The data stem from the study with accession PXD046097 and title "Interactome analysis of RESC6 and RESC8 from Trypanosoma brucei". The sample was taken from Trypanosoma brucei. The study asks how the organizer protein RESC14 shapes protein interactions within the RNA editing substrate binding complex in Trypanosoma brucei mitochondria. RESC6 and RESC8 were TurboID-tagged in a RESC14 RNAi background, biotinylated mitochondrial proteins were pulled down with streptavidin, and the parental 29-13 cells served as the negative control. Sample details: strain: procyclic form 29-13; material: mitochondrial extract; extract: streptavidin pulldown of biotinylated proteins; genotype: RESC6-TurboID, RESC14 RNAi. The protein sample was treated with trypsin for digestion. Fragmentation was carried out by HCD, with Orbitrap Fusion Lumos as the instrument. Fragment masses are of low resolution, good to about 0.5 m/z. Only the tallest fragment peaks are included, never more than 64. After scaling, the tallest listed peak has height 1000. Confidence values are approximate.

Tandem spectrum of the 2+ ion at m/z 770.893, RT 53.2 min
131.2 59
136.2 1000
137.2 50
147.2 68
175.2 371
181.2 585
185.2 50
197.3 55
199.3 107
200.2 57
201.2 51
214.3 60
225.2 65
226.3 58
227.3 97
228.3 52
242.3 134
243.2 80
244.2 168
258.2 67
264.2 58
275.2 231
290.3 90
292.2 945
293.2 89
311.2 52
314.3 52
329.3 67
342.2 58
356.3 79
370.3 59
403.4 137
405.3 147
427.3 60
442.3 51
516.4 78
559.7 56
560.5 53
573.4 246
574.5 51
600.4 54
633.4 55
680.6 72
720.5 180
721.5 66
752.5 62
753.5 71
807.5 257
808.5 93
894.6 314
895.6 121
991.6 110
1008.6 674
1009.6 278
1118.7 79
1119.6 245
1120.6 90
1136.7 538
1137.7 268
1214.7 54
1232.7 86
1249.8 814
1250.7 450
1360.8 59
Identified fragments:
y1: 175.2
y2: 290.3
y3: 403.4
y5: 573.4
y6: 720.5
y7: 807.5
y8: 894.6
y9: 1008.6
y10: 1136.7
y11: 1249.8
b2: 292.2
b3: 405.3
y9-NH3: 991.6
y10-H2O: 1118.7
y10-NH3: 1119.6
y11-NH3: 1232.7
y12-NH3: 1360.8
b2-NH3: 275.2
a2: 264.2
y5 isotope: 574.5
y6 isotope: 721.5
y7 isotope: 808.5
y8 isotope: 895.6
y9 isotope: 1009.6
y10 isotope: 1137.7
y11 isotope: 1250.7
Matches:
* YQLQNSSFGLLDR (very high)
PTMs: none
Explained intensity: 63%
Cleavages seen: 10 of 12
Taxon: Trypanosoma brucei
Precursor neutral mass: 1539.771 Da